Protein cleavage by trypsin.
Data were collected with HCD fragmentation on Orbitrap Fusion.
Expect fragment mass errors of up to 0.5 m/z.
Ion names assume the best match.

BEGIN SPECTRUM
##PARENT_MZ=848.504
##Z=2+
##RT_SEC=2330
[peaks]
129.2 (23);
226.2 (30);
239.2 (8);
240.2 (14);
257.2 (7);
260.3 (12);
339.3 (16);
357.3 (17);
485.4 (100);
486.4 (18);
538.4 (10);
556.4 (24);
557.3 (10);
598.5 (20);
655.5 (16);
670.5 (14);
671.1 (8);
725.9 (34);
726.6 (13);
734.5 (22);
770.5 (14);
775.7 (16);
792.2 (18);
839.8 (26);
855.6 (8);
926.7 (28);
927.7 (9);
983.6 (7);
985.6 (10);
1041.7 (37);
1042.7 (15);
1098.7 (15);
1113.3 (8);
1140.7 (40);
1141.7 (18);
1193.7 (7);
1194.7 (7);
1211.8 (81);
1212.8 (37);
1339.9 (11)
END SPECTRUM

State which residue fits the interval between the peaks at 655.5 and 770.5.
The gap amounts to 115.0; the matching residue is aspartate (D) at residue mass 115.0.

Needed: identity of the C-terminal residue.
That is lysine (K).

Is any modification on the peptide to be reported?
No reportable modification.

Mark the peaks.
260.3 is y2 | 485.4 is y4 | 598.5 is y5 | 926.7 is y8 | 1041.7 is y9 | 1140.7 is y10 | 1211.8 is y11 | 1339.9 is y12 | 670.5 is y12++ | 734.5 is y13++ | 792.2 is y14++ | 357.3 is b3 | 556.4 is b5 | 655.5 is b6 | 770.5 is b7 | 985.6 is b9 | 1098.7 is b10 | 775.7 is b14++ | 129.2 is y1-H2O | 339.3 is b3-H2O | 538.4 is b5-H2O | 486.4 is y4 isotope | 557.3 is b5 isotope | 927.7 is y8 isotope | 1042.7 is y9 isotope | 1141.7 is y10 isotope | 1212.8 is y11 isotope

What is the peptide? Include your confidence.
{"IDQKAVDSQILPKIK": "99%"}

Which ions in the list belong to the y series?
y2, y4, y5, y8, y9, y10, y11, y12, y13 and y14.

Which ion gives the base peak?
You are looking at y4 at m/z 485.4, which corresponds to the last 4 residues (PKIK), charge 1+.

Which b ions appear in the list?
b3, b5, b6, b7, b9, b10 and b14.

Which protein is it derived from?
Large ribosomal subunit protein eL6 (RPL6, Q02878), residues 248 to 262.